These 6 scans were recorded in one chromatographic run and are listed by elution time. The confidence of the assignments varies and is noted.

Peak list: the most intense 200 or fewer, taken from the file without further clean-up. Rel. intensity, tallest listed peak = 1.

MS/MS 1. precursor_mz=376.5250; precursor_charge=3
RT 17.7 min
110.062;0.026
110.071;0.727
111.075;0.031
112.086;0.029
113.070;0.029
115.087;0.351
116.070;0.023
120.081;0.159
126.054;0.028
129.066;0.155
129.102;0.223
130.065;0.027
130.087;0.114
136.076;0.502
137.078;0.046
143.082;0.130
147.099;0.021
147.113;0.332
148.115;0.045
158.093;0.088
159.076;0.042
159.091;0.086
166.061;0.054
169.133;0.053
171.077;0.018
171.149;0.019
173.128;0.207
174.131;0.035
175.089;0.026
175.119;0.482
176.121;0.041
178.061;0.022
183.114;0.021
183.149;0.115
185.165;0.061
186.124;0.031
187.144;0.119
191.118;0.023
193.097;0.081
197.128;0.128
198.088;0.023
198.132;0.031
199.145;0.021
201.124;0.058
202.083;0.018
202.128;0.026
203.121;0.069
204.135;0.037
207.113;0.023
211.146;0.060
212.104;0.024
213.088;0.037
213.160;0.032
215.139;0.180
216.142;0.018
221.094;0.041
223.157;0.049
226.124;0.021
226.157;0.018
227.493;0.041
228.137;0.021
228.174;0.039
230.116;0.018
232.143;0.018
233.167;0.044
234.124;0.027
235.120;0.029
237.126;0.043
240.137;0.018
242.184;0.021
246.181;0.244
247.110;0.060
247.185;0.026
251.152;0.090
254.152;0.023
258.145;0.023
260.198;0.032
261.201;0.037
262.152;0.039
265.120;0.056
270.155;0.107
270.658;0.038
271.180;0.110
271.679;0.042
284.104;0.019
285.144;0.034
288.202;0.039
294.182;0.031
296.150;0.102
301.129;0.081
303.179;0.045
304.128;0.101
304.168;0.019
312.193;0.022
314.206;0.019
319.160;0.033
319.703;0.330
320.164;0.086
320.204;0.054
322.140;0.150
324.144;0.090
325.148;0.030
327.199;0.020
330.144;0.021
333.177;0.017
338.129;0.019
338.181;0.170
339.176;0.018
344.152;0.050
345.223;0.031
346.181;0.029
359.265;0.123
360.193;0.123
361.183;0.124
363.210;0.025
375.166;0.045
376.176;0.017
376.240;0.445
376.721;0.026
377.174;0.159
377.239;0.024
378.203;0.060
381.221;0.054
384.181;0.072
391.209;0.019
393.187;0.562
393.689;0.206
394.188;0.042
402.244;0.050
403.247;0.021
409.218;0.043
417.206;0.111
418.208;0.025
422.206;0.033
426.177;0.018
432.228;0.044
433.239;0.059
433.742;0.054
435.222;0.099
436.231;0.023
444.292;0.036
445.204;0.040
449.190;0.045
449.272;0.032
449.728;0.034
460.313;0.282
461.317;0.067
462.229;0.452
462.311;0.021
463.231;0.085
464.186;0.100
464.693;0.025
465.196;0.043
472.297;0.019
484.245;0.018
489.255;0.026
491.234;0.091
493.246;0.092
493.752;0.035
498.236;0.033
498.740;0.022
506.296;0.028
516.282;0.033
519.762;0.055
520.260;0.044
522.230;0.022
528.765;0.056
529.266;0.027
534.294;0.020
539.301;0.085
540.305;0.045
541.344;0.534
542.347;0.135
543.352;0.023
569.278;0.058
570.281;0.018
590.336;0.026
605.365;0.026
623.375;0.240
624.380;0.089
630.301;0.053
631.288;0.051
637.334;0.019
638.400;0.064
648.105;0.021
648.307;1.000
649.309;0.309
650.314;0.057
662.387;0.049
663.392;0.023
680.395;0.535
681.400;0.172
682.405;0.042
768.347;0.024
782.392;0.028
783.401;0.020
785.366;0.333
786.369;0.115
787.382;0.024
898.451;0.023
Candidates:
1. AASLHWTGER - confident
Assignments: 175.119: y1, 361.183: y3, 462.229: y4, 648.307: y5, 785.366: y6, 393.187: y6(2+), 898.451: y7, 449.728: y7(2+), 493.246: y8(2+), 528.765: y9(2+), 143.082: b2, 230.116: b3, 158.093: y1-NH3, 344.152: y3-NH3, 445.204: y4-NH3, 630.301: y5-H2O, 631.288: y5-NH3, 768.347: y6-NH3, 384.181: y6-H2O(2+), 484.245: y8-H2O(2+), 519.762: y9-H2O(2+), 212.104: b3-H2O, 115.087: a2, 338.181: SLH internal, 409.218: ASLH internal, 110.071: Imm-H, 112.086: Imm-R-NH3, 159.091: Imm-W, 111.075: Imm-H iso1, 176.121: y1 iso1, 393.689: y6(2+) iso1, 394.188: y6(2+) iso2, 463.231: y4 iso1, 493.752: y8(2+) iso1, 520.260: y9-H2O(2+) iso1, 529.266: y9(2+) iso1, 649.309: y5 iso1, 650.314: y5 iso2, 786.369: y6 iso1
Probable second peptide in the scan: AGYTLVK, charge 2, m/z 376.22; its peaks: 129.066: b2, 147.113: y1, 246.181: y2, 359.265: y3, 460.313: y4, 623.375: y5, 680.395: y6

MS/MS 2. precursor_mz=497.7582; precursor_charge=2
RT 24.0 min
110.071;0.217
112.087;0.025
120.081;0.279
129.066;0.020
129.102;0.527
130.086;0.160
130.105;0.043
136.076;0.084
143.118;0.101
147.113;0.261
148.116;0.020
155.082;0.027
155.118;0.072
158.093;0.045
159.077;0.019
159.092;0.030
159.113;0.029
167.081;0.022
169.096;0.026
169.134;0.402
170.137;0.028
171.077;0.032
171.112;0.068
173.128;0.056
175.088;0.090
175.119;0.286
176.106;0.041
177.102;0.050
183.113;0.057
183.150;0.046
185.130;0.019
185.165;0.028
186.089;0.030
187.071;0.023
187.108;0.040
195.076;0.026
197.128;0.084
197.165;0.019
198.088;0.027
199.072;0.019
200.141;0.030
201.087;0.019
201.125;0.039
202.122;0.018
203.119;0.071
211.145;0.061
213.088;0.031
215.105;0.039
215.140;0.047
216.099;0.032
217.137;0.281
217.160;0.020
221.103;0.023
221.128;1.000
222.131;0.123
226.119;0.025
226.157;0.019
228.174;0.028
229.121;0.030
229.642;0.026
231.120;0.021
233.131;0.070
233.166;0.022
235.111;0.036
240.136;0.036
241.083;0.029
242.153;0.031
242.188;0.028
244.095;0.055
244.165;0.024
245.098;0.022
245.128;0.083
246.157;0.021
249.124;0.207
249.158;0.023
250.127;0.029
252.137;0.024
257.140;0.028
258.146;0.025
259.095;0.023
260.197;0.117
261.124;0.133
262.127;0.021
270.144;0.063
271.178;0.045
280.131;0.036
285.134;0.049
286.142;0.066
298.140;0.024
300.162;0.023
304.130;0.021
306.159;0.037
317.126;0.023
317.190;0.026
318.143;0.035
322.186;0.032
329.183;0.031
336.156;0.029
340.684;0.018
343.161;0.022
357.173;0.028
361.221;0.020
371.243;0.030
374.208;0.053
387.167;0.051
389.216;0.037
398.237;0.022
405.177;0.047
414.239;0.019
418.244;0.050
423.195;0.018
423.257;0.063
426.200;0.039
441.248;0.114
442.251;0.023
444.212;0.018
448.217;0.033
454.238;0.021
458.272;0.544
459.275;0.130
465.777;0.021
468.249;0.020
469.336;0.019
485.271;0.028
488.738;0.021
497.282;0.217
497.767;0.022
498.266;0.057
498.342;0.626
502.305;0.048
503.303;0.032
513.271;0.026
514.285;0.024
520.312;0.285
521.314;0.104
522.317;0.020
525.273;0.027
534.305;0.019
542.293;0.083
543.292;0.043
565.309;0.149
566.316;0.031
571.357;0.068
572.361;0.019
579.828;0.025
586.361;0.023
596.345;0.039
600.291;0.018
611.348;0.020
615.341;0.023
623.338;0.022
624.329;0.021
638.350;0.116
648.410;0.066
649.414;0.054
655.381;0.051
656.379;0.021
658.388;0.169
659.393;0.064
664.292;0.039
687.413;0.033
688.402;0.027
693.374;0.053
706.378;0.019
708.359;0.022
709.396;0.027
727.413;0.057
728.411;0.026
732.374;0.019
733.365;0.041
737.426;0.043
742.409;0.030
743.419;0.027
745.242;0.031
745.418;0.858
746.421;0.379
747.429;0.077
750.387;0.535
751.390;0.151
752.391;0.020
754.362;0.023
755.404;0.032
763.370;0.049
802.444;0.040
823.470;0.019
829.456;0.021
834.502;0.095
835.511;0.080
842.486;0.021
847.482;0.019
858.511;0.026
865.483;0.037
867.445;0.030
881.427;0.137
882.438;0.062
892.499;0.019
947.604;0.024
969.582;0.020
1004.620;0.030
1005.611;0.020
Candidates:
1. EGGIGKFMR - leaning
2. LTC[+57.0215]SIC[+57.0215]LK - doubtful
Another sequence also explains some of the peaks.
Assignments (best match): 175.119: y1, 306.159: y2, 638.350: y5, 865.483: y8, 187.071: b2, 244.095: b3, 357.173: b4, 542.293: b6, 158.093: y1-NH3, 525.273: b6-NH3, 159.077: a2, 216.099: a3, 329.183: a4, 112.087: Imm-R-NH3, 120.081: Imm-F, 245.098: b3 iso1, 543.292: b6 iso1
Probable second peptide in the scan: TFSSIPVSR, charge 2, m/z 497.27; its peaks: 249.124: b2, 336.156: b3, 361.221: y3, 458.272: y4, 571.357: y5, 658.388: y6, 745.418: y7

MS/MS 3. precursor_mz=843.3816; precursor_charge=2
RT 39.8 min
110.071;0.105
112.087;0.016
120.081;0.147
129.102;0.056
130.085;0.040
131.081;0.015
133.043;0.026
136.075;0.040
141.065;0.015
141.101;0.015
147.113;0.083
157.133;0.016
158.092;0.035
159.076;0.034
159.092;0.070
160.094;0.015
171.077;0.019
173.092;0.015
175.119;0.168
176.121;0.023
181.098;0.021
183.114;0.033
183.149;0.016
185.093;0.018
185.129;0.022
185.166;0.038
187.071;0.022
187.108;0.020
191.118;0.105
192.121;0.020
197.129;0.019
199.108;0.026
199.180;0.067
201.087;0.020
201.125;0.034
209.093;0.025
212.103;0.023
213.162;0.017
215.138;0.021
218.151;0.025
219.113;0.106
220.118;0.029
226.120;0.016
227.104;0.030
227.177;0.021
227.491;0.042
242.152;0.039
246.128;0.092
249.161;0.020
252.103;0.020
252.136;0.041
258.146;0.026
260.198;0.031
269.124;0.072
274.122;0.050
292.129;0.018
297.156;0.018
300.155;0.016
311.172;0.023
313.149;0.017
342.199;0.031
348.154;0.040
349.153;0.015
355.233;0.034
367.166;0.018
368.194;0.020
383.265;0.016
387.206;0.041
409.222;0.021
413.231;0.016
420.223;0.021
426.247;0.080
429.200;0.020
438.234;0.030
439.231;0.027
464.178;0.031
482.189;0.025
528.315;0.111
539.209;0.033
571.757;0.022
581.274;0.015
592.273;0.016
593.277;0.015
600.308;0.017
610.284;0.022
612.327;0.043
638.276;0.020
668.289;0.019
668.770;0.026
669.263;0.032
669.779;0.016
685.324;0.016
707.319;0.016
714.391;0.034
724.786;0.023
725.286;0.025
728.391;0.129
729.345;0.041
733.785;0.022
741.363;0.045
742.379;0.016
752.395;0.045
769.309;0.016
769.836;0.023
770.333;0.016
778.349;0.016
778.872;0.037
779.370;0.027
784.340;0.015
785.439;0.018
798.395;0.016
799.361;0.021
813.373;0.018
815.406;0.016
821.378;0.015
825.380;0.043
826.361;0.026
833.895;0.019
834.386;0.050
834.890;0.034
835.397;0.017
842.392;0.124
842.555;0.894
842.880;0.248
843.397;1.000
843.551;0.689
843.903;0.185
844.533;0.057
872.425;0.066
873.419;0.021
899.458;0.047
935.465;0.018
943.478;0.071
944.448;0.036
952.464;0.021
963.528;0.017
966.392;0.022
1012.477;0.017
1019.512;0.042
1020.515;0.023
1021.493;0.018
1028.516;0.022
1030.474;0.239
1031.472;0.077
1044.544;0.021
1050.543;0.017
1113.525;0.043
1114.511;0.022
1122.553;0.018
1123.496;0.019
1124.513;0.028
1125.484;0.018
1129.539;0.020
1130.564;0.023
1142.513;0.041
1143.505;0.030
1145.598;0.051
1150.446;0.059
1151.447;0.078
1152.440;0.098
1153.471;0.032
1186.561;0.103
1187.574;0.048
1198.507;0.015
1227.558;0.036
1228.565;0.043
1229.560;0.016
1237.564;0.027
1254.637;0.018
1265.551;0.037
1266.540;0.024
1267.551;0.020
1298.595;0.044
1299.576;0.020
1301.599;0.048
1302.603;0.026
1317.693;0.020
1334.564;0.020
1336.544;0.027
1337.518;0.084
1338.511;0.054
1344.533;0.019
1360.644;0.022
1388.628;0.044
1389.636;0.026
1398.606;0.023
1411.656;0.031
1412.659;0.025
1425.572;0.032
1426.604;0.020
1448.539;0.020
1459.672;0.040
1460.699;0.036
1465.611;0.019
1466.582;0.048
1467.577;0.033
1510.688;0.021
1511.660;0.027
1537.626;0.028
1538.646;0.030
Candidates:
1. EPASDGVSAMEWPGPR - confident
Assignments: 175.119: y1, 426.247: y4, 612.327: y5, 741.363: y6, 872.425: y7, 1030.474: y9, 1129.539: y10, 1186.561: y11, 1301.599: y12, 1388.628: y13, 1459.672: y14, 778.872: y15(2+), 227.104: b2, 1511.660: b15, 158.092: y1-NH3, 409.222: y4-NH3, 1012.477: y9-H2O, 209.093: b2-H2O, 367.166: b4-H2O, 482.189: b5-H2O, 539.209: b6-H2O, 638.276: b7-H2O, 199.108: a2, 834.386: p-H2O(2+), 252.136: PGP internal, 258.146: VSA internal, 112.087: Imm-R-NH3, 159.092: Imm-W, 160.094: Imm-W iso1, 176.121: y1 iso1, 779.370: y15(2+) iso1, 834.890: p-H2O(2+) iso1, 835.397: p-H2O(2+) iso2, 1031.472: y9 iso1, 1187.574: y11 iso1, 1302.603: y12 iso1, 1389.636: y13 iso1

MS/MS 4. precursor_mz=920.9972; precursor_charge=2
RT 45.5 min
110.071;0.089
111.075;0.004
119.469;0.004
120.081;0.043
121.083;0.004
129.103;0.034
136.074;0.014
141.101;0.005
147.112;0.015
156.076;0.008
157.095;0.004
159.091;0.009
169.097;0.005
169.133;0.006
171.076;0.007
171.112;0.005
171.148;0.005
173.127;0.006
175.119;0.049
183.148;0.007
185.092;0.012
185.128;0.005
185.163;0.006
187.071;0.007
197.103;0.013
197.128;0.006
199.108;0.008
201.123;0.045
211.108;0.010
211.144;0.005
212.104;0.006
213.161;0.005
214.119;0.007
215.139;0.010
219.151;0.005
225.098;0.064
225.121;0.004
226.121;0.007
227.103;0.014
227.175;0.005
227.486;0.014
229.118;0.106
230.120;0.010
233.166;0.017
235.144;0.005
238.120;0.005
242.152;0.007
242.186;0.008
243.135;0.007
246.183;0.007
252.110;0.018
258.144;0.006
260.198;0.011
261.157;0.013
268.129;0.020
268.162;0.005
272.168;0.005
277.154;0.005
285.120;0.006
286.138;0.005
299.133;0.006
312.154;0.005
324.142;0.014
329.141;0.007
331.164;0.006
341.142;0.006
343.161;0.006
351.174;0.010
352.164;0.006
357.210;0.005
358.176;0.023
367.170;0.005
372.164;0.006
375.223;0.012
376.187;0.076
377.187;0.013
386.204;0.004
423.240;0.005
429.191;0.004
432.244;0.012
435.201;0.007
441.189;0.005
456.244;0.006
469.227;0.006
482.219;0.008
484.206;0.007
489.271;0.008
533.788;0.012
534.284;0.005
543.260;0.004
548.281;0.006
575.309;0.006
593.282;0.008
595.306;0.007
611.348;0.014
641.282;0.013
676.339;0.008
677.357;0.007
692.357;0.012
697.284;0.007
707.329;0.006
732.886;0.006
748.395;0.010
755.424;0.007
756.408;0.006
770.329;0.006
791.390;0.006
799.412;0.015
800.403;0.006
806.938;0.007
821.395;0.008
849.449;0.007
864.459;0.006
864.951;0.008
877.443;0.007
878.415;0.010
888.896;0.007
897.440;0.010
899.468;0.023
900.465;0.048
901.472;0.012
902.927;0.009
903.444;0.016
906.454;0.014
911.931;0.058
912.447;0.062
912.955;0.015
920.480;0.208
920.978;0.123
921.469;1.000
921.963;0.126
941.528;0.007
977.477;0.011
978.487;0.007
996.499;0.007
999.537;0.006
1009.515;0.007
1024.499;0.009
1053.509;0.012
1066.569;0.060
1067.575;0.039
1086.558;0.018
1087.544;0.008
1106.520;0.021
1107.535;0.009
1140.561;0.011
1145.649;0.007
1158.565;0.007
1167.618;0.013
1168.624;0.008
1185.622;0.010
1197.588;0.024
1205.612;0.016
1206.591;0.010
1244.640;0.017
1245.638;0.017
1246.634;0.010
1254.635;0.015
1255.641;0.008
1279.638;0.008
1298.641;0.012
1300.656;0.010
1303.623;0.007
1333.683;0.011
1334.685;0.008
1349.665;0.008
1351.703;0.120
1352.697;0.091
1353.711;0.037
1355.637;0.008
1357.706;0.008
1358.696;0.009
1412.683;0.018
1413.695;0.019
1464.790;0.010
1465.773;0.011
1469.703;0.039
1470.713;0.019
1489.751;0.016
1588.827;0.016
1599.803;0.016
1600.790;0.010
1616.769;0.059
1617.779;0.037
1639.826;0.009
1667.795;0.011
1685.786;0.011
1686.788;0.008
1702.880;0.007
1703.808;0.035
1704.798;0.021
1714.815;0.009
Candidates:
1. LKGEIDVSVPELEGDLK - fairly confident
Assignments: 147.112: y1, 260.198: y2, 375.223: y3, 432.244: y4, 900.465: y8, 999.537: y9, 1086.558: y10, 1185.622: y11, 1300.656: y12, 1599.803: y15, 800.403: y15(2+), 864.459: y16(2+), 242.186: b2, 755.424: b7, 941.528: b9, 1167.618: b11, 791.390: b15(2+), 129.103: y1-H2O, 357.210: y3-H2O, 575.309: b11-H2O(2+), 901.472: y8 iso1, 1168.624: b11 iso1

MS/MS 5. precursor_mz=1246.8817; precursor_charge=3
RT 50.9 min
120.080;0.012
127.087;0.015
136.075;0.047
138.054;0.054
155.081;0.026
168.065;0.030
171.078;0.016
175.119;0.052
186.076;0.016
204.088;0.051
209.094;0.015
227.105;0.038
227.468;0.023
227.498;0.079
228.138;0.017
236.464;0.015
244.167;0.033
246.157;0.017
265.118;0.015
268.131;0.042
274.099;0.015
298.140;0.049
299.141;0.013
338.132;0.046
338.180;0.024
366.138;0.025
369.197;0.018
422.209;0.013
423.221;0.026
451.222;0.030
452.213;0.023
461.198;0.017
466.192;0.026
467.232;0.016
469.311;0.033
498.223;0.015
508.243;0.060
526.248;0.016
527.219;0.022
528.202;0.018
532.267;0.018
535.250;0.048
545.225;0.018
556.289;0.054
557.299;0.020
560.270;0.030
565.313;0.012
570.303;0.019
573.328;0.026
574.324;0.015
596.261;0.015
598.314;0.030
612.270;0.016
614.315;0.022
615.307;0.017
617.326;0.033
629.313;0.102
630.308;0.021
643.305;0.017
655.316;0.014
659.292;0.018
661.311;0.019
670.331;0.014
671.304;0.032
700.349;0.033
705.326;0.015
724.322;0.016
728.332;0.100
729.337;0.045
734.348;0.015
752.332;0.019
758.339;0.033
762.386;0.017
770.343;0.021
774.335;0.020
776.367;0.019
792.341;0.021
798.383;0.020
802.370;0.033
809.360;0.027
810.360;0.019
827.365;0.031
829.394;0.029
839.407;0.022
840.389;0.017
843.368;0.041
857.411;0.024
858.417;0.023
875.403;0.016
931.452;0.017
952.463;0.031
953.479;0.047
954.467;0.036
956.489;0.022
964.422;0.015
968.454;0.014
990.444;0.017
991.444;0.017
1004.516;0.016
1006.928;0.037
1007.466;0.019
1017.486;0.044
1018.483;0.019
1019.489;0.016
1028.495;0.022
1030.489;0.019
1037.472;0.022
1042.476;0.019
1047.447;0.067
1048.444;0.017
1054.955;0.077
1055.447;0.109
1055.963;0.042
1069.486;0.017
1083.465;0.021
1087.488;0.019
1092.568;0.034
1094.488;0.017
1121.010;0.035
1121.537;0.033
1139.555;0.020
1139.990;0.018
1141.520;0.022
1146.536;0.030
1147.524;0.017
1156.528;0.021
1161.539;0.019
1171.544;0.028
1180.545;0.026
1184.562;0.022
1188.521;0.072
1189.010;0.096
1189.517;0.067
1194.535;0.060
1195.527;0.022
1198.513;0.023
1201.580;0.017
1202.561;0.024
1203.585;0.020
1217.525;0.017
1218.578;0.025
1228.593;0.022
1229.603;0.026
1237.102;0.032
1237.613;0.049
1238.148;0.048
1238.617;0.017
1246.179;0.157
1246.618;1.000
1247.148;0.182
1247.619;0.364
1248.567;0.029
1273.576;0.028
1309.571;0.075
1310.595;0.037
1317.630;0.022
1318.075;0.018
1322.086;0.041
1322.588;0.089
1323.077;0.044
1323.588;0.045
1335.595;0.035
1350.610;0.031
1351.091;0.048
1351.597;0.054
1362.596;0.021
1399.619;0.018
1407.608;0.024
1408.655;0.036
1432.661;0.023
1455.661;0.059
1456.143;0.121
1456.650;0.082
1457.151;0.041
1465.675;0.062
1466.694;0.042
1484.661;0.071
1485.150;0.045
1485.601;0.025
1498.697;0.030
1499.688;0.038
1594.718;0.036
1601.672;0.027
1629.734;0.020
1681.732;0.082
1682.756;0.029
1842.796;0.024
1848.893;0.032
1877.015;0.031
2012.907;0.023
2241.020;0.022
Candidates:
1. EPELGYSVETTEYPEAYVSEGVYESTEAPGHYR - fairly confident
Assignments: 175.119: y1, 338.180: y2, 532.267: y4, 629.313: y5, 700.349: y6, 829.394: y7, 1017.486: y9, 1146.536: y10, 1309.571: y11, 1408.655: y12, 1465.675: y13, 1594.718: y14, 1681.732: y15, 2241.020: y20, 1121.010: y20(2+), 1202.561: y21(2+), 227.105: b2, 526.248: b5, 875.403: b8, 1335.595: b12, 724.322: y13-H2O(2+), 209.094: b2-H2O, 338.132: b3-H2O, 451.222: b4-H2O, 508.243: b5-H2O, 671.304: b6-H2O, 758.339: b7-H2O, 857.411: b8-H2O, 1087.488: b10-H2O, 1188.521: b11-H2O, 298.140: PEA internal, 560.270: PELGY internal, 136.075: Imm-Y, 299.141: PEA internal iso1, 858.417: b8-H2O iso1, 1018.483: y9 iso1, 1019.489: y9 iso2, 1189.517: b11-H2O iso1

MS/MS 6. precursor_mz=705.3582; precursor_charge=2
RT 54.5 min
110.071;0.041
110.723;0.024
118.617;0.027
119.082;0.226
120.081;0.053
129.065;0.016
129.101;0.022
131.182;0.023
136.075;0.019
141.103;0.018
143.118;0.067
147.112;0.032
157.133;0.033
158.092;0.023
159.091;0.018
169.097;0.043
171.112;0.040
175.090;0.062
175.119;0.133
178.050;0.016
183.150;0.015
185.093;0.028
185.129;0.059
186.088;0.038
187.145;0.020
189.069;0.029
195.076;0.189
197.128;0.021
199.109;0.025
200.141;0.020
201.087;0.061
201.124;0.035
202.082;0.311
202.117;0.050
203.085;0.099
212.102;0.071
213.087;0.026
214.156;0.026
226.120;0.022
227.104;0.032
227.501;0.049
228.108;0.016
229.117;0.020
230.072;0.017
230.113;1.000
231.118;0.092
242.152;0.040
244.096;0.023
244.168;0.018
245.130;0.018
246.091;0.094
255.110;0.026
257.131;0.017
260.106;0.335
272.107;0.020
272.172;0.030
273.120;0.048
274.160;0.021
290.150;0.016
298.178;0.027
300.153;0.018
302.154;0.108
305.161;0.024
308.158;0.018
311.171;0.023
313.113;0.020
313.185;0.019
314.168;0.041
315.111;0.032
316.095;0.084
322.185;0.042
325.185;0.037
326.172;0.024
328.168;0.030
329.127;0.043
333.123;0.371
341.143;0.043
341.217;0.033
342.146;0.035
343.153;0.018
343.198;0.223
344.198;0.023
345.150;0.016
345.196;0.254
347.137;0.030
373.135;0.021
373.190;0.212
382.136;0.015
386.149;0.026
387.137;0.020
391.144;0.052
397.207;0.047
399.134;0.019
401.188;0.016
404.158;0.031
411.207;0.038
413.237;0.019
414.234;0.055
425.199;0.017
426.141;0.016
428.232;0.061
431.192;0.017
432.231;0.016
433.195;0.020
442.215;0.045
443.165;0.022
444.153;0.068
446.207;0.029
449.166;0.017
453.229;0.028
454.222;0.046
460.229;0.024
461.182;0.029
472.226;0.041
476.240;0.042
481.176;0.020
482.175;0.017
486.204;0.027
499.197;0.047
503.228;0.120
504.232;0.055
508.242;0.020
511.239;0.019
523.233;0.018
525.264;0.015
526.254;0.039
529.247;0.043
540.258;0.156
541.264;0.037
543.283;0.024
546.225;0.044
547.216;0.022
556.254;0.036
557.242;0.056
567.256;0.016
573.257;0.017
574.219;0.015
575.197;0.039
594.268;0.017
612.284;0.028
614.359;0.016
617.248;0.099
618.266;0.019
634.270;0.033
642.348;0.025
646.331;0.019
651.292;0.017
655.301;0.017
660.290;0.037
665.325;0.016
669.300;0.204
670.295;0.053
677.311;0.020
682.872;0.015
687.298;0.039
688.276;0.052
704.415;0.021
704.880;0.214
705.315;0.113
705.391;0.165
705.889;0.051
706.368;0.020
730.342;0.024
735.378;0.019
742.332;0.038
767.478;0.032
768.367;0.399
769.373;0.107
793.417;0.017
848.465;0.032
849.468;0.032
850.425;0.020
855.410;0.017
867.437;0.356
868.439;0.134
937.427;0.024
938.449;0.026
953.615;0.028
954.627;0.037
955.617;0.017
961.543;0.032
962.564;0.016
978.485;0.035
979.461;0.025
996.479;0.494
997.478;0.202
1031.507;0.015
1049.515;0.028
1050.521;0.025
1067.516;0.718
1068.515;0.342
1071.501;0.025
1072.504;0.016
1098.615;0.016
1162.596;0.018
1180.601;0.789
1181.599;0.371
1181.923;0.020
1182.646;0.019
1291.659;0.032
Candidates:
1. TQLAEVVESMFR - confident
Assignments: 175.119: y1, 322.185: y2, 453.229: y3, 540.258: y4, 669.300: y5, 768.367: y6, 867.437: y7, 996.479: y8, 1067.516: y9, 1180.601: y10, 230.113: b2, 343.198: b3, 414.234: b4, 543.283: b5, 642.348: b6, 158.092: y1-NH3, 305.161: y2-NH3, 523.233: y4-NH3, 651.292: y5-H2O, 979.461: y8-NH3, 1049.515: y9-H2O, 1162.596: y10-H2O, 212.102: b2-H2O, 213.087: b2-NH3, 325.185: b3-H2O, 326.172: b3-NH3, 397.207: b4-NH3, 525.264: b5-H2O, 526.254: b5-NH3, 1071.501: b10-NH3, 202.117: a2, 157.133: LA-CO internal, 185.129: LA internal, 201.087: AE internal, 201.124: EV-CO internal, 229.117: EV internal, 300.153: AEV internal, 313.185: QLA internal, 314.168: LAE internal, 413.237: LAEV internal, 120.081: Imm-F, 231.118: b2 iso1, 344.198: b3 iso1, 541.264: y4 iso1, 769.373: y6 iso1, 868.439: y7 iso1, 997.478: y8 iso1, 1050.521: y9-H2O iso1, 1068.515: y9 iso1, 1072.504: b10-NH3 iso1, 1181.599: y10 iso1

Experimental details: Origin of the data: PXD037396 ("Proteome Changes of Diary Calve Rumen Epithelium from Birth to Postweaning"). The biological material was derived from Bos taurus. The sample: strain: Holstein; material: rumen epithelium. Proteolytic enzyme: trypsin. Precursors were fragmented using HCD; instrument: Q Exactive HF.